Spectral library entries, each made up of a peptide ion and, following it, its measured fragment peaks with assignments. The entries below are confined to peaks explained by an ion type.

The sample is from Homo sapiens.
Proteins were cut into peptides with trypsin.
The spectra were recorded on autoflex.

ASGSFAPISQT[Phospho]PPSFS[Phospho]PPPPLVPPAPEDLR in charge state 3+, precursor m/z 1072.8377
	288.198 ... 3% (y2+)
	447.737 ... 39% (y8++)
	493.240 ... 2% (a6+)
	503.222 ... 12% (b6-H2O+)
	504.318 ... 7% (internal-PPPLV)
	521.235 ... 15% (b6+)
	601.370 ... 12% (internal-PPPPLV)
	602.342 ... 2% (y11++)
	607.267 ... 3% (internal-PPAPED)
	629.323 ... 16% (y5+)
	650.867 ... 11% (y12++)
	699.385 ... 11% (y13++)
	700.369 ... 5% (y6+)
	703.372 ... 2% (a8+)
	713.362 ... 2% (b8-H2O+)
	731.369 ... 17% (b8+)
	747.919 ... 43% (y14++)
	782.422 ... 2% (y15-H3PO4++)
	800.379 ... 3% (b9-H2O+)
	894.468 ... 100% (y8+)
	896.455 ... 3% (y16-NH3++)
	904.949 ... 2% (y16++)
	946.455 ... 14% (b10+)
	993.530 ... 10% (y9+)
	1029.499 ... 6% (b11-H3PO4+)
	1040.188 ... 3% (precursor-H3PO4+++)
	1045.521 ... 18% (y19++)
	1127.475 ... 7% (b11+)
	1136.024 ... 4% (y20++)
	1203.650 ... 3% (y11+)
	1243.568 ... 4% (y22++)
	1348.654 ... 7% (y24++)
	1349.144 ... 14% (y24++ M+1)
	1529.736 ... 2% (y28++)
Estimated probability: 90%

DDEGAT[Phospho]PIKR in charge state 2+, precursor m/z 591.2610
	245.077 ... 5% (internal-DE)
	286.189 ... 6% (y2-NH3+)
	342.089 ... 4% (b3-H2O+)
	399.120 ... 2% (b4-H2O+)
	417.130 ... 3% (b4+)
	427.243 ... 5% (y8-H3PO4++)
	467.226 ... 5% (y8-H2O++)
	467.724 ... 5% (y8-NH3++)
	513.345 ... 39% (y4+)
	533.755 ... 3% (y9++)
	542.272 ... 100% (precursor-H3PO4++)
	571.195 ... 4% (b6-H3PO4+)
	582.256 ... 19% (precursor-H2O++)
	596.391 ... 8% (y5-H3PO4+)
	667.421 ... 2% (y6-H3PO4+)
	676.357 ... 2% (y5-H2O+)
	694.368 ... 4% (y5+)
	724.443 ... 12% (y7-H3PO4+)
	765.402 ... 4% (y6+)
	822.414 ... 14% (y7+)
	853.492 ... 5% (y8-H3PO4+)
	934.444 ... 3% (y8-NH3+)
	951.463 ... 3% (y8+)
	1007.408 ... 3% (b9+)
Estimated probability: 99%

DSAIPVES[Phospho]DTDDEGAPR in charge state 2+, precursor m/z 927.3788
	256.093 ... 22% (b3-H2O+)
	274.102 ... 38% (b3+)
	326.171 ... 6% (internal-PVE)
	387.189 ... 7% (b4+)
	400.227 ... 17% (y4+)
	529.268 ... 20% (y5+)
	608.190 ... 12% (internal-PVES[Phospho]D)
	636.761 ... 5% (y12-H3PO4++)
	644.295 ... 10% (y6+)
	685.296 ... 58% (y13-H3PO4++)
	725.771 ... 7% (y13-NH3++)
	734.282 ... 100% (y13++)
	734.783 ... 100% (y13++ M+1)
	741.834 ... 4% (y14-H3PO4++)
	759.330 ... 14% (y7+)
	860.369 ... 21% (y8+)
	896.403 ... 4% (b9-H3PO4+)
	918.363 ... 3% (precursor-H2O++)
	975.408 ... 6% (y9+)
	1142.391 ... 13% (y10+)
	1173.462 ... 12% (y11-H3PO4+)
	1271.423 ... 3% (y11+)
	1369.596 ... 22% (y13-H3PO4+)
	1467.575 ... 17% (y13+)
Estimated probability: 99%

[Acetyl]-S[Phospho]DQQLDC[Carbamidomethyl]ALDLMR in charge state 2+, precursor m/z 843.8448
	227.068 ... 6% (b2-H3PO4+)
	244.093 ... 8% (internal-DQ)
	306.158 ... 15% (y2+)
	355.124 ... 56% (b3-H3PO4+)
	372.150 ... 20% (internal-DQQ)
	419.241 ... 25% (y3+)
	483.181 ... 100% (b4-H3PO4+)
	534.267 ... 44% (y4+)
	581.158 ... 7% (b4+)
	596.263 ... 51% (b5-H3PO4+)
	608.791 ... 5% (y10-H2O++)
	630.328 ... 2% (y5-NH3+)
	647.351 ... 27% (y5+)
	672.822 ... 11% (y11-H2O++)
	673.321 ... 11% (y11-H2O++ M+1)
	681.826 ... 2% (y11++)
	711.293 ... 28% (b6-H3PO4+)
	718.388 ... 35% (y6+)
	794.855 ... 18% (precursor-H3PO4++)
	871.322 ... 12% (b7-H3PO4+)
	878.420 ... 54% (y7+)
	942.351 ... 6% (b8-H3PO4+)
	993.446 ... 94% (y8+)
	1055.444 ... 5% (b9-H3PO4+)
	1088.524 ... 2% (y9-H2O+)
	1089.533 ... 2% (y9-H2O+ M+1)
	1106.530 ... 51% (y9+)
	1216.574 ... 2% (y10-H2O+)
	1217.560 ... 3% (y10-NH3+)
	1234.589 ... 18% (y10+)
Estimated probability: 99%